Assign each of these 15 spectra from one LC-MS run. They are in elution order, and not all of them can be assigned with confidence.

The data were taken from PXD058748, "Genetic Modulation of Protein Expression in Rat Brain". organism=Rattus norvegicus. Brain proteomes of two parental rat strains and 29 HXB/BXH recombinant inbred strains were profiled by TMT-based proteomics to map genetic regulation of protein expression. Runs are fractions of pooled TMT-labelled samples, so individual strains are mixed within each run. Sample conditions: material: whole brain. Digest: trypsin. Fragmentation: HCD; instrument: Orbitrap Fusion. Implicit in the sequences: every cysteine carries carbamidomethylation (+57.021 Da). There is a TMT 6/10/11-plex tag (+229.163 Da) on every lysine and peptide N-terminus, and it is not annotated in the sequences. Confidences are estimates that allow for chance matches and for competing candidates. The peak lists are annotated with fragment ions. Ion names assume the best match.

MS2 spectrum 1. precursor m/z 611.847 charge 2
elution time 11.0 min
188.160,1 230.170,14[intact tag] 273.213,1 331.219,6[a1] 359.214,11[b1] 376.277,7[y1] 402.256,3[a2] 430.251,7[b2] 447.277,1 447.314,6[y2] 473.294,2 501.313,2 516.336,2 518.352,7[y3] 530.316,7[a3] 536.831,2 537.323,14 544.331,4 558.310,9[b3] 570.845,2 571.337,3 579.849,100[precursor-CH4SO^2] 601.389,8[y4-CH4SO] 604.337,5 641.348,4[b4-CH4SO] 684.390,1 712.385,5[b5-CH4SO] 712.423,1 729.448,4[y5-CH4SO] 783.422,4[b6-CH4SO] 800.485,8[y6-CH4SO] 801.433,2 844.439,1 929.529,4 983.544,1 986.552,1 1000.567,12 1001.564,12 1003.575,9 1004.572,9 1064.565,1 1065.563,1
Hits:
1. EAQM(ox)AAK	99%
Formula: C46[13C]8H93N11[15N]2O16S; Calculated mass: 1221.6793 Da; Precursor neutral mass: 1221.679 Da

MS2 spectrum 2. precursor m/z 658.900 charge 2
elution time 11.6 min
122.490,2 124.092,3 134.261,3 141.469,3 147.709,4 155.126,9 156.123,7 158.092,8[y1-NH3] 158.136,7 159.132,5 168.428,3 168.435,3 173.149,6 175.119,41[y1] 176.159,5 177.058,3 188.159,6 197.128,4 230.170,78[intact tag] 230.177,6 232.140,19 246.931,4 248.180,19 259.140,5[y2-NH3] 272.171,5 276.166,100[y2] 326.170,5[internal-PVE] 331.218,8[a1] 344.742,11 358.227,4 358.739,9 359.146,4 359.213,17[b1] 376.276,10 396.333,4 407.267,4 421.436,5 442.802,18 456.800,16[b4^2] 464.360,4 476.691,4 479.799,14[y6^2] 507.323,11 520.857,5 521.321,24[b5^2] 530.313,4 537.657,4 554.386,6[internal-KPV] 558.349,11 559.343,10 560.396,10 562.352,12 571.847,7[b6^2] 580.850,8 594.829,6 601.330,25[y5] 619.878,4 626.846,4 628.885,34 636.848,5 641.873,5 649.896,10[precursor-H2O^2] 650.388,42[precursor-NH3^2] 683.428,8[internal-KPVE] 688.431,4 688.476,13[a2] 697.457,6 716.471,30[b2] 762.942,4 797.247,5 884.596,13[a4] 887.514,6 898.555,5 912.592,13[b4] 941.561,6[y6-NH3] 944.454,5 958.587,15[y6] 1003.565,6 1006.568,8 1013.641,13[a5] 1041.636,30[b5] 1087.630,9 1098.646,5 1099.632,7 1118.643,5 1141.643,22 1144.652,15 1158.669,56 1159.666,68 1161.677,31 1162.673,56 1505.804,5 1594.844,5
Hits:
1. EKPVETR	80%
2. another sequence or form	20%
Precursor neutral mass: 1315.785 Da

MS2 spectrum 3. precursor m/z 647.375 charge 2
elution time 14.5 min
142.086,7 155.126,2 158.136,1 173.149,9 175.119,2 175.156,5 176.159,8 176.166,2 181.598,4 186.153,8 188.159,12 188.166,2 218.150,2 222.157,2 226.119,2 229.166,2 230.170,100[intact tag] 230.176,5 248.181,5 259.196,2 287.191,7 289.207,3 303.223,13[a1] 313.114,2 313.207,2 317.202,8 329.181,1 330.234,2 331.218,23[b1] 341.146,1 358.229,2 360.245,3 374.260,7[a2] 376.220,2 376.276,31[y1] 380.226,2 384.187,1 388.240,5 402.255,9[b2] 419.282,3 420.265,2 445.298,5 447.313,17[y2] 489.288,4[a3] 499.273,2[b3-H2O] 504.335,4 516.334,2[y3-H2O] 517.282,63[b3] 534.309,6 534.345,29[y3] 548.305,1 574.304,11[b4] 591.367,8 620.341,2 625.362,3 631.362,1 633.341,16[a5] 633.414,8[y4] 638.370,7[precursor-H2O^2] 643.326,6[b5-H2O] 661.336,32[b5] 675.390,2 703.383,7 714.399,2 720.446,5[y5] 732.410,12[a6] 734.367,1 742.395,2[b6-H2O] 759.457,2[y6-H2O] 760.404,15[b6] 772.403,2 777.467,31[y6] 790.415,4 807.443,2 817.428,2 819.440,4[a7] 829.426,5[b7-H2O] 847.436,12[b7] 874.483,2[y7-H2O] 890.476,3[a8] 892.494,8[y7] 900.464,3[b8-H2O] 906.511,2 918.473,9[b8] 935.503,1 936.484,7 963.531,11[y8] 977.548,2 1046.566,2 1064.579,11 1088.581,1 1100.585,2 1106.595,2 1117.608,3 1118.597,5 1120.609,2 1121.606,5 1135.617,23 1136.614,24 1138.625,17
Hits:
1. TADGSVSAK	99%
Formula: C49[13C]8H98N12[15N]2O19; Calculated mass: 1292.7342 Da; Precursor neutral mass: 1292.735 Da

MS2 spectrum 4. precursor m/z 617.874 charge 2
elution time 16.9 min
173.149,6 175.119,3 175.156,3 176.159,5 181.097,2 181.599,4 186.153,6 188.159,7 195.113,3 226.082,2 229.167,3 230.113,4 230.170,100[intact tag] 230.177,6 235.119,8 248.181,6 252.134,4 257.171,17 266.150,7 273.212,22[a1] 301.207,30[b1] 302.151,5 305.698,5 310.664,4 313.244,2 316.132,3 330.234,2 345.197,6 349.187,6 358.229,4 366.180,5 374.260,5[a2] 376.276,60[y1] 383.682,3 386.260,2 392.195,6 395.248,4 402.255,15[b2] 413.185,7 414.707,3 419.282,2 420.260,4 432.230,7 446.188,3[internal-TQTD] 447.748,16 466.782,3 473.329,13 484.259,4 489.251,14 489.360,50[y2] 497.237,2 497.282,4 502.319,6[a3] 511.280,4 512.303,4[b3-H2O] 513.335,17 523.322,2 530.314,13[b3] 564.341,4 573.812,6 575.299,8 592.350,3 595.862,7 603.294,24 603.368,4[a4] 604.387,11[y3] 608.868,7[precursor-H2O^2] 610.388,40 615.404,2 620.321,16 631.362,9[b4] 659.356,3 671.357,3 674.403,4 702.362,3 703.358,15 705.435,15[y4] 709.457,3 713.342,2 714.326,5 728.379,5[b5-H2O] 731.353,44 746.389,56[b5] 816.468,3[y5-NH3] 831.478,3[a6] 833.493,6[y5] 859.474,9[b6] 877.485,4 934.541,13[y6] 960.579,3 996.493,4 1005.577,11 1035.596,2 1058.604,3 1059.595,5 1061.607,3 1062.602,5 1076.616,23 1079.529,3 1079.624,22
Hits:
1. ATQTDIK	99%
Formula: C48[13C]8H97N11[15N]2O17; Calculated mass: 1233.7334 Da; Precursor neutral mass: 1233.733 Da

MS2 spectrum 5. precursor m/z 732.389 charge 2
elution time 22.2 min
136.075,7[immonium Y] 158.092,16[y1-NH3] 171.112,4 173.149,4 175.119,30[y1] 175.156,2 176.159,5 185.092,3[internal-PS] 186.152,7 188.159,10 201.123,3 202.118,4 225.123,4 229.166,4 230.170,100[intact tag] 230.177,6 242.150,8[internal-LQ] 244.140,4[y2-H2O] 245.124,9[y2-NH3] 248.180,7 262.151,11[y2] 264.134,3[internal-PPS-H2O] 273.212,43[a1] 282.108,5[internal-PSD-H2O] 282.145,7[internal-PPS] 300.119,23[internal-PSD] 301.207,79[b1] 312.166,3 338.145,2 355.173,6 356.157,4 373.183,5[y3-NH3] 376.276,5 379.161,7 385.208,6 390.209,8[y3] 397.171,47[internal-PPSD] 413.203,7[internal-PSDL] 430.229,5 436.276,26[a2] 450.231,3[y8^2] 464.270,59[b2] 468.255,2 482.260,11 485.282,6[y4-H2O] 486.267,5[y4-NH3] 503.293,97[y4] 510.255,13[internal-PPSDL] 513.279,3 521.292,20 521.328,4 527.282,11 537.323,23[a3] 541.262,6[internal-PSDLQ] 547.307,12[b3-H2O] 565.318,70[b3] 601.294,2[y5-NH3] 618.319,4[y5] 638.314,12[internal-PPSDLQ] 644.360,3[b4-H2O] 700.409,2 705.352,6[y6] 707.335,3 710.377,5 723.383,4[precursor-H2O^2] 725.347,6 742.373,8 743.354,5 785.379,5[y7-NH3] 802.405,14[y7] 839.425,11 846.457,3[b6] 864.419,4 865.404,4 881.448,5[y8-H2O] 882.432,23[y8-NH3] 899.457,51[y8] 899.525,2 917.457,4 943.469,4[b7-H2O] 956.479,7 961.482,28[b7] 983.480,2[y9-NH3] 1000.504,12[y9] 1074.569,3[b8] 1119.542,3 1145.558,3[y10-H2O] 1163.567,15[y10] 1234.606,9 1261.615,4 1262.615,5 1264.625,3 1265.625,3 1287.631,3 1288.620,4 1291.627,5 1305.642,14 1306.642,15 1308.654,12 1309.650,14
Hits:
1. AYTPPSDLQSR	99%
Formula: C61[13C]4H103N16[15N]O21; Calculated mass: 1462.7619 Da; Precursor neutral mass: 1462.763 Da

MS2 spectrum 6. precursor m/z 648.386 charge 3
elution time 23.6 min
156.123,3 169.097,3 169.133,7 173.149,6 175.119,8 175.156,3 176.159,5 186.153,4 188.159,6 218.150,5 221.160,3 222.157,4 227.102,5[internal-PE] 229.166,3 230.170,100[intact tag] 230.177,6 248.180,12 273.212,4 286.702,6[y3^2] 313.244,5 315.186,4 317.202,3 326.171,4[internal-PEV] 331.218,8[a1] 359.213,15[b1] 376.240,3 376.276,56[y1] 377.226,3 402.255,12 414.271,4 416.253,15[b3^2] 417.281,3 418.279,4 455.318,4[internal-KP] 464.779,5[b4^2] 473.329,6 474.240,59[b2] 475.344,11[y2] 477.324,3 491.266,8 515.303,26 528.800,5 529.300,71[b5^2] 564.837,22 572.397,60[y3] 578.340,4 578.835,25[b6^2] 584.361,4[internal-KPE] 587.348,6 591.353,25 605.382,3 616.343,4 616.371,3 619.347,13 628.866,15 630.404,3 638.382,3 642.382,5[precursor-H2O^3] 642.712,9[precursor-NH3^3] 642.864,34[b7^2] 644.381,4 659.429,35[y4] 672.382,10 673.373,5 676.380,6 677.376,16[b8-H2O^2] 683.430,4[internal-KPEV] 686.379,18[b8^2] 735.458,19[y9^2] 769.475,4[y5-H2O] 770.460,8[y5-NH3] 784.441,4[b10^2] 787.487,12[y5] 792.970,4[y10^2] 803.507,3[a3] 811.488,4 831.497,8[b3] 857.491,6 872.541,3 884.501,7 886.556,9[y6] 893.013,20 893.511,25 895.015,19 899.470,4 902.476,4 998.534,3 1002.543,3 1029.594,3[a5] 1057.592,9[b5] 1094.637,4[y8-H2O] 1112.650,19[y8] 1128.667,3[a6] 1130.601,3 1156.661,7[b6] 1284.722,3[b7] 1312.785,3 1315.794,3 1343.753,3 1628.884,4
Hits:
1. EDKPEVQSPVK	99%
Formula: C78[13C]12H150N17[15N]3O26; Calculated mass: 1942.1344 Da; Precursor neutral mass: 1942.136 Da

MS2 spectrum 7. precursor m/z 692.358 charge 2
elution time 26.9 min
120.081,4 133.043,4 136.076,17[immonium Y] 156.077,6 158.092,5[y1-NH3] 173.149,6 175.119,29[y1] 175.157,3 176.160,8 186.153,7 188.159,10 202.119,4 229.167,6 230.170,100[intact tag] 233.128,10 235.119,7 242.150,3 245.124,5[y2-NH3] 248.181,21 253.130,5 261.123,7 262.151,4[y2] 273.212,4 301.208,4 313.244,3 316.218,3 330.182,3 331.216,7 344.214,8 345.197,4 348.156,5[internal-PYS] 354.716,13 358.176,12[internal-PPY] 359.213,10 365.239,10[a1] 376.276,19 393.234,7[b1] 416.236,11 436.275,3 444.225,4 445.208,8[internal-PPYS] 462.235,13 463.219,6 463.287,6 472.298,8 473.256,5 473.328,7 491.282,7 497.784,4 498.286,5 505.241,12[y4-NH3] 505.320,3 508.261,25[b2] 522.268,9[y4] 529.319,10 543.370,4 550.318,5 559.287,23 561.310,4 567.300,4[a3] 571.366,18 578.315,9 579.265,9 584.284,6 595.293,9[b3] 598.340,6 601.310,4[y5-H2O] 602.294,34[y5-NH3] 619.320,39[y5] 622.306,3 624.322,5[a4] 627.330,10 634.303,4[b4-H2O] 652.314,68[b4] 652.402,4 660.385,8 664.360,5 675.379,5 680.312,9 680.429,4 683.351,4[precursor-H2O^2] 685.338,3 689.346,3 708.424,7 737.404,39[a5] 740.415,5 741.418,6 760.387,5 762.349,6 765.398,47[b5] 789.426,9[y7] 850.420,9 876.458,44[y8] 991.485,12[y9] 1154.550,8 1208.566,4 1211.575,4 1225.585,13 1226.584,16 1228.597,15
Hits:
1. YDSGIPPYSR	99%
Formula: C60[13C]4H95N14[15N]O19; Calculated mass: 1382.7033 Da; Precursor neutral mass: 1382.701 Da

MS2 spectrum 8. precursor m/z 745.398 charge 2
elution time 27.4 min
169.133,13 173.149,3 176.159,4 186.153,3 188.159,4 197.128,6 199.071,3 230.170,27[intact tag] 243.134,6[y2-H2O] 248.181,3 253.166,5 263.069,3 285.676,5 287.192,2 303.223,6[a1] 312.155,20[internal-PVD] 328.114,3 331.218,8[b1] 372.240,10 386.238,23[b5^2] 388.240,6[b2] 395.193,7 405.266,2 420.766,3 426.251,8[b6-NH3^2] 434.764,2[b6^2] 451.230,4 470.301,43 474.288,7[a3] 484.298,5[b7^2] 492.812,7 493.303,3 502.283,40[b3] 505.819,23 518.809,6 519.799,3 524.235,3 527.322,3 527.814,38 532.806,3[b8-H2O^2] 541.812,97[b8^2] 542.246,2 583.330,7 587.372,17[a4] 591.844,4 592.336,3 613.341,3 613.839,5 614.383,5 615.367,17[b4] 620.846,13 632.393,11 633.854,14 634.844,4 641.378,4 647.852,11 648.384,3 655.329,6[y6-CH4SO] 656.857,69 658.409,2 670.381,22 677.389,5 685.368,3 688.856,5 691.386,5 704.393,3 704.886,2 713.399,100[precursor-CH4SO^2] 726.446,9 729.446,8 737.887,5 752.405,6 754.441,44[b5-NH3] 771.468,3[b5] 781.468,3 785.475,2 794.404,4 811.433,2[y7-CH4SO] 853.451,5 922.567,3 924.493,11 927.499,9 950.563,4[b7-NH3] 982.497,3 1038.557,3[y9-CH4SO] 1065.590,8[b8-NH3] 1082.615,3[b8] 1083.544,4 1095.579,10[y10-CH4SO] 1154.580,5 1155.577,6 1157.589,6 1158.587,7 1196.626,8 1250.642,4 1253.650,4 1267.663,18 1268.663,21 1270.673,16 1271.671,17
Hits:
1. TGNIRPVDM(ox)EI	99%
Formula: C60[13C]4H109N16[15N]O21S; Calculated mass: 1488.7809 Da; Precursor neutral mass: 1488.781 Da

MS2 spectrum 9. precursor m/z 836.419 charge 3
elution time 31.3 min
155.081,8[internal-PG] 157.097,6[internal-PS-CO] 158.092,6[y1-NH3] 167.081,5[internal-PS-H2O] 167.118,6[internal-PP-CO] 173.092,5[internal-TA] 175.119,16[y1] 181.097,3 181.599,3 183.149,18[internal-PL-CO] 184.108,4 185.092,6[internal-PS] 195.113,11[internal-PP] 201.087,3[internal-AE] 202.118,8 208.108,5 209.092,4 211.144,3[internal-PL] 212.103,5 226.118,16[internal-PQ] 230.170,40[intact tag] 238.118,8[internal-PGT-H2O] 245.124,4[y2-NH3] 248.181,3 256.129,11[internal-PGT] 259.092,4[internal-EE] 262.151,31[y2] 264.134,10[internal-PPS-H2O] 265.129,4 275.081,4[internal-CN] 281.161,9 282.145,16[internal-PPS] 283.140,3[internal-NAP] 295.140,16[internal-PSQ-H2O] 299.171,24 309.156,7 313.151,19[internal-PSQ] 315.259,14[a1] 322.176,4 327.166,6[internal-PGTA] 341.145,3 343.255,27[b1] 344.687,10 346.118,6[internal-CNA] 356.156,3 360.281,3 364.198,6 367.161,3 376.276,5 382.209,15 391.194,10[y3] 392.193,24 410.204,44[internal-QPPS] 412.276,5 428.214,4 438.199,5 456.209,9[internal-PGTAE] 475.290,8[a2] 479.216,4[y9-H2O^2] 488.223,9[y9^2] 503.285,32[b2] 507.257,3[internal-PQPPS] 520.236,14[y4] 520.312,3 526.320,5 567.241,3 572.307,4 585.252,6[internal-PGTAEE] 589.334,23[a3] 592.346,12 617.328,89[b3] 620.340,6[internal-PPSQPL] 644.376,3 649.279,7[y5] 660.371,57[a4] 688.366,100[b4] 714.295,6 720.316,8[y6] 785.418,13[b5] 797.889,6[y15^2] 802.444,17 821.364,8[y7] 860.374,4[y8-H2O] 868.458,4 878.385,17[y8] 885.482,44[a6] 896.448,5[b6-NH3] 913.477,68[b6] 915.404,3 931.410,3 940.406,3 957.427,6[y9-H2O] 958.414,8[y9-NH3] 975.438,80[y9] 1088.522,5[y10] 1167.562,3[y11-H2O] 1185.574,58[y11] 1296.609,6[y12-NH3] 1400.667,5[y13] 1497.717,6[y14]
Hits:
1. LCNAPQPPSQPLPGTAEEESR	99%
Formula: C103[13C]4H172N29[15N]O37S; Calculated mass: 2506.2325 Da; Precursor neutral mass: 2506.235 Da

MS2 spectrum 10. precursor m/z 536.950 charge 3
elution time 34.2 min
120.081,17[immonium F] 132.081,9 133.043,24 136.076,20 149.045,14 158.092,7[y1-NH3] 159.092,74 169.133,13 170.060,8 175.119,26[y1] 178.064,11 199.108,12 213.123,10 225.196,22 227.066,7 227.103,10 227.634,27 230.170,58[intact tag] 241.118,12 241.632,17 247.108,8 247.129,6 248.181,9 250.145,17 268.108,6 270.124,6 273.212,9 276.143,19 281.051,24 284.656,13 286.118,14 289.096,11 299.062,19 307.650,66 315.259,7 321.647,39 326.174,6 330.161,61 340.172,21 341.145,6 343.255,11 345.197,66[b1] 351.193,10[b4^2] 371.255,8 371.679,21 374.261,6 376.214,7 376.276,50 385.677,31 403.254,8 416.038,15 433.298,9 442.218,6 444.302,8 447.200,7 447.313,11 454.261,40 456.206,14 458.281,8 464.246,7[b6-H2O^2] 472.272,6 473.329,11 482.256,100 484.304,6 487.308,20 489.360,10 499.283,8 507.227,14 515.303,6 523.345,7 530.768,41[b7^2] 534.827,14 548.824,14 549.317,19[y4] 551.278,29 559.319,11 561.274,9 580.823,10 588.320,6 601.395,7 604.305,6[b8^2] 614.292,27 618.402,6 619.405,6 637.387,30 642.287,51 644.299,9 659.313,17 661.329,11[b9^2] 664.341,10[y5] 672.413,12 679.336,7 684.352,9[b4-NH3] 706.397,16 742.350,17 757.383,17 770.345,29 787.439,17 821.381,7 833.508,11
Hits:
1. DRAEMIDFNIR	90%
Formula: C66[13C]4H114N19[15N]O21S; Calculated mass: 1607.8293 Da; Precursor neutral mass: 1607.828 Da

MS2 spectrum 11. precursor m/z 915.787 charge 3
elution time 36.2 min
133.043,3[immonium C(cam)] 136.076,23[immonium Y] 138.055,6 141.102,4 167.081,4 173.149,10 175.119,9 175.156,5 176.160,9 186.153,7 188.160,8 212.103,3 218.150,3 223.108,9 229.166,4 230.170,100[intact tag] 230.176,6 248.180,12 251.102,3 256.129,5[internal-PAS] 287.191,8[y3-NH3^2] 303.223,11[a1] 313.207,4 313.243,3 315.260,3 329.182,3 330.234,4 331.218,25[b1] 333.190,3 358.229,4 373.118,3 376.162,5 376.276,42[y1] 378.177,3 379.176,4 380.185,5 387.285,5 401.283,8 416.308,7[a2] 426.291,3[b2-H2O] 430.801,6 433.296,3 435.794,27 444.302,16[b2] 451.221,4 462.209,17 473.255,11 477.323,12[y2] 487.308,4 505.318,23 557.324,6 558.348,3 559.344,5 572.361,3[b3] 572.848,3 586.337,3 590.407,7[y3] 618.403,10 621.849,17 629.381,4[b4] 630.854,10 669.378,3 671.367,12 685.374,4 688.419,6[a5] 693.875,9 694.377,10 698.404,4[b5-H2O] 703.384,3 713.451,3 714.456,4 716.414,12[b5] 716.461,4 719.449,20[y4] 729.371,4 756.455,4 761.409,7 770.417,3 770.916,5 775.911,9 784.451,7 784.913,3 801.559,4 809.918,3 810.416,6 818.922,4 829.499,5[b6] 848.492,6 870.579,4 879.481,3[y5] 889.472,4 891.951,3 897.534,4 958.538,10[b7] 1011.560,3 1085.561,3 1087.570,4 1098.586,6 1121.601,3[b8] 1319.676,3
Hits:
1. TIQGSIEYSCPASNECEITK	99%
Formula: C110[13C]8H191N27[15N]2O41S2; Calculated mass: 2744.3403 Da; Precursor neutral mass: 2744.339 Da

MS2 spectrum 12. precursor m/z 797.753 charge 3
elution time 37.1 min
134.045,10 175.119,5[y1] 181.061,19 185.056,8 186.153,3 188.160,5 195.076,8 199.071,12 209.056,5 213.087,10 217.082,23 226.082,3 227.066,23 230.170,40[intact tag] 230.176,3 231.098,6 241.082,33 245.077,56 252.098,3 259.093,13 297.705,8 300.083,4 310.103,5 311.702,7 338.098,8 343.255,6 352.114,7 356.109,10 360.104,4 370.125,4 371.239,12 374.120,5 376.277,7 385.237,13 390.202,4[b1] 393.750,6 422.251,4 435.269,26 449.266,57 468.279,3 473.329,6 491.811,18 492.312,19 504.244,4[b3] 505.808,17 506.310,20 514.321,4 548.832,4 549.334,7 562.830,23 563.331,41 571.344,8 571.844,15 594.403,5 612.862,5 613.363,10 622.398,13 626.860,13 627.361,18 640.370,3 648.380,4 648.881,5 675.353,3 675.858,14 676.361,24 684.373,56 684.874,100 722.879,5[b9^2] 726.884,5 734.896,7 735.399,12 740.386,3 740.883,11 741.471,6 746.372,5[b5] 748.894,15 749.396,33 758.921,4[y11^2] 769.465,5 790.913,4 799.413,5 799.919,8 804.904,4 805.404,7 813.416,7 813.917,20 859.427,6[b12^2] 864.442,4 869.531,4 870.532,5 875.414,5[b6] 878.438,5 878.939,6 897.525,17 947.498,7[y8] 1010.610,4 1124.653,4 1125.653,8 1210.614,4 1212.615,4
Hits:
1. CGGLEEPKDEGSLLLCR	90%
Formula: C95[13C]8H173N25[15N]2O33S2; Calculated mass: 2390.2340 Da; Precursor neutral mass: 2390.237 Da

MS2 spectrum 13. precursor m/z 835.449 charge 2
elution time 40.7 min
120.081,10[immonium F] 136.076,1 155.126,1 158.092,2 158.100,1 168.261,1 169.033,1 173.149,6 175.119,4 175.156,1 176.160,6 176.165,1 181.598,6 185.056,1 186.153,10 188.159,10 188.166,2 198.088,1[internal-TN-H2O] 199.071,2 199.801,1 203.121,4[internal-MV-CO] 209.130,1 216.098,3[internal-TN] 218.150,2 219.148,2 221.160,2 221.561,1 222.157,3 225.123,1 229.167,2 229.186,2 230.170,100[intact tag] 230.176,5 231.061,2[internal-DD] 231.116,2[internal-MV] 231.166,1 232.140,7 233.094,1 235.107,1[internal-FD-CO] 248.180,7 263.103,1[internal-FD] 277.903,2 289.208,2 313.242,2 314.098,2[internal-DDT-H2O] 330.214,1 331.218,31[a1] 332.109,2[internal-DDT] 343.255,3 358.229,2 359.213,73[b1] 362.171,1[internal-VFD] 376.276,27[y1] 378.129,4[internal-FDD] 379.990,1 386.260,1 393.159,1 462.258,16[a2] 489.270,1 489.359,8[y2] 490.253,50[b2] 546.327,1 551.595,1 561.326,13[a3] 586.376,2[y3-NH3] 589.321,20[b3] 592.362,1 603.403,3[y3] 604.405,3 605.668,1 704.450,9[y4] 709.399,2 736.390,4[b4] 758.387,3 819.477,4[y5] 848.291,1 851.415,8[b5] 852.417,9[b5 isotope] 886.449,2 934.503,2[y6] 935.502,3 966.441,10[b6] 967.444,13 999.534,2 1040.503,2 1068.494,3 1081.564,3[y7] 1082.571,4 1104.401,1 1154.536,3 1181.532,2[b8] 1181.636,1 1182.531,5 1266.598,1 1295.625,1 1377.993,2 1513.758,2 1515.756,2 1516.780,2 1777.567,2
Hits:
1. EMVFDDTNLK	99%
Formula: C68[13C]8H122N14[15N]2O23S; Calculated mass: 1668.8799 Da; Precursor neutral mass: 1668.883 Da

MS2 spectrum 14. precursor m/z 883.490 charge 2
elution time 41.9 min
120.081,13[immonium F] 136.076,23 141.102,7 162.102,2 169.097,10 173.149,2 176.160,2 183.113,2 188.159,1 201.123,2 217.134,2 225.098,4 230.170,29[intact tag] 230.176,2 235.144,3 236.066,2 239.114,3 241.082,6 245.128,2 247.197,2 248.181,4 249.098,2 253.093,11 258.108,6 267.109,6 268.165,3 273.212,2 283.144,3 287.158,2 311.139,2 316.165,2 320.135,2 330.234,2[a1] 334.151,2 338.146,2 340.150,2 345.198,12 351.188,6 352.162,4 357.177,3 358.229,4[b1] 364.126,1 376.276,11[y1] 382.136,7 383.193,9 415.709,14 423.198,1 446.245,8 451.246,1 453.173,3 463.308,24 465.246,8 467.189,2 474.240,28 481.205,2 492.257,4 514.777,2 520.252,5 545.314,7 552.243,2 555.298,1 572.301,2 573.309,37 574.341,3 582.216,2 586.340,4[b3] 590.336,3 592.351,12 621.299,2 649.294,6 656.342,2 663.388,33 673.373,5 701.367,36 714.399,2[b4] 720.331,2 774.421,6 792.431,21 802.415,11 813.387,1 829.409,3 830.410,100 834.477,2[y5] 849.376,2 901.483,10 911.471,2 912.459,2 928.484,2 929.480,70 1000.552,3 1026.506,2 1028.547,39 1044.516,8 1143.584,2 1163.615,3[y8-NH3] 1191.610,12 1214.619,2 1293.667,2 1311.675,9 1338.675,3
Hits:
1. QIDQFASEIEK	55%
2. another sequence or form	45%
Precursor neutral mass: 1764.965 Da
Probably mixed in: DEVQEVVYFPAVDHEAESK, charge 3, m/z 883.79; its peaks: 463.308 [y2], 474.240 [b2], 573.309 [b3], 592.351 [y3], 663.388 [y4], 701.367 [b4], 792.431 [y5], 830.410 [b5], 929.480 [b6], 1028.547 [b7], 1044.516 [y7], 1143.584 [y8], 1191.610 [b8], 1214.619 [y9], 1311.675 [y10], 1338.675 [b9]

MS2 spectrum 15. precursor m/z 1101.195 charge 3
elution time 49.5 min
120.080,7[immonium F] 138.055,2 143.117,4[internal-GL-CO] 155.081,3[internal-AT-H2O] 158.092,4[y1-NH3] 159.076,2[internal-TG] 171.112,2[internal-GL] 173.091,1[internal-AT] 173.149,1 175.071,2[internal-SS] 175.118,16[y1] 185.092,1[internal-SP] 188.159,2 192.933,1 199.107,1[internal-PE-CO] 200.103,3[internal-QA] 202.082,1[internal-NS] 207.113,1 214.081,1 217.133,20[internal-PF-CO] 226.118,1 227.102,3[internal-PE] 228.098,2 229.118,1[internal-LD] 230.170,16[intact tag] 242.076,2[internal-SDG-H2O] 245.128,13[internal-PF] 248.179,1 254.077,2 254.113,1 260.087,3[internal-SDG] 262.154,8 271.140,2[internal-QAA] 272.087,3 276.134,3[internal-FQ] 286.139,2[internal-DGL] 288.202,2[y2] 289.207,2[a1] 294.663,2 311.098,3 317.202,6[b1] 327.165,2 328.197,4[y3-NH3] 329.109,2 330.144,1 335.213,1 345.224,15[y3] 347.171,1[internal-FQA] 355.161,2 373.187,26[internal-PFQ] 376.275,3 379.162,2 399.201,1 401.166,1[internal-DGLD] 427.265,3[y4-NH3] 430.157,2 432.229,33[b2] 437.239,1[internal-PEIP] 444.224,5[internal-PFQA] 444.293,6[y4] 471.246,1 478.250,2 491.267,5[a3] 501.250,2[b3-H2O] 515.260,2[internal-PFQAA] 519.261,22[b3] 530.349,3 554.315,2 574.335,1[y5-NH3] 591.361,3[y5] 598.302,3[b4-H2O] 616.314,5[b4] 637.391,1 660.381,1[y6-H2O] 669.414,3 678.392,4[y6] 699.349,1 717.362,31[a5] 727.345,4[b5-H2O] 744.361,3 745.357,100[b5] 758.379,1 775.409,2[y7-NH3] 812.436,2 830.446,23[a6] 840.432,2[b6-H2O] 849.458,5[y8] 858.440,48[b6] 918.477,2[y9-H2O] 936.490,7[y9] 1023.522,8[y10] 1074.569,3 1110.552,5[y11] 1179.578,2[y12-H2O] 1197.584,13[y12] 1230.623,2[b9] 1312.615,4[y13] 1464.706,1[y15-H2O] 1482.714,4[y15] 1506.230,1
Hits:
1. SDSPEIPFQAATGSSDGLDSSSSGNSFVGLR	99%
Formula: C136[13C]4H218N37[15N]O54; Calculated mass: 3300.5585 Da; Precursor neutral mass: 3300.563 Da